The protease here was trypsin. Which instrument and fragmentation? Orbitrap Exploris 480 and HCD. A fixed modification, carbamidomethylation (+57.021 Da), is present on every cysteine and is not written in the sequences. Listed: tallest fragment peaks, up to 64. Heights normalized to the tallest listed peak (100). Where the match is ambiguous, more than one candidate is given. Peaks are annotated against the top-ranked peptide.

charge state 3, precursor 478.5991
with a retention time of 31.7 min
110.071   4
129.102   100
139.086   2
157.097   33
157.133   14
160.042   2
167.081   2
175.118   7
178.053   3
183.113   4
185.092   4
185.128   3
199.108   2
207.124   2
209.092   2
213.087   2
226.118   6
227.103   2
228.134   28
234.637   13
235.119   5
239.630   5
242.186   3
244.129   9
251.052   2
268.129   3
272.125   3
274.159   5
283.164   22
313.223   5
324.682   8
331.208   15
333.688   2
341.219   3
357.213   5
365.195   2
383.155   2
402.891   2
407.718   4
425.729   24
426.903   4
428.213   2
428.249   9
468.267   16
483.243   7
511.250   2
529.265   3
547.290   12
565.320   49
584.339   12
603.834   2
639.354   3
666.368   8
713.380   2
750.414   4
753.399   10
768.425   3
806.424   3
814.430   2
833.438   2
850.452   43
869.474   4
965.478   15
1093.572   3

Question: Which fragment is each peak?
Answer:
110.071 → imm(H)
129.102 → a2
139.086 → b2-H2O
157.097 → b2
157.133 → internal AI-CO
167.081 → internal PS-H2O
175.118 → y1
185.092 → internal PS
185.128 → internal AI
199.108 → internal TP
207.124 → internal PH-CO
213.087 → internal DP
228.134 → b3
234.637 → y4^2
235.119 → internal PH
242.186 → internal IK
244.129 → internal KD
283.164 → y5^2
313.223 → a4
324.682 → y6-H2O^2
331.208 → y3
333.688 → y6^2
341.219 → b4
357.213 → internal IKD
402.891 → y11^3
425.729 → y8^2
428.213 → internal KDPS
428.249 → internal AIKD
468.267 → y4
483.243 → y9^2
547.290 → y10^2
565.320 → y5
584.339 → b6
603.834 → y11^2
639.354 → y12^2
666.368 → y6
750.414 → b8-H2O
753.399 → y7
768.425 → b8
850.452 → y8
869.474 → b9
965.478 → y9
1093.572 → y10

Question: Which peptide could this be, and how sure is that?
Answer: GVAIKDPSTPHGVR
Match confidence: high, 99%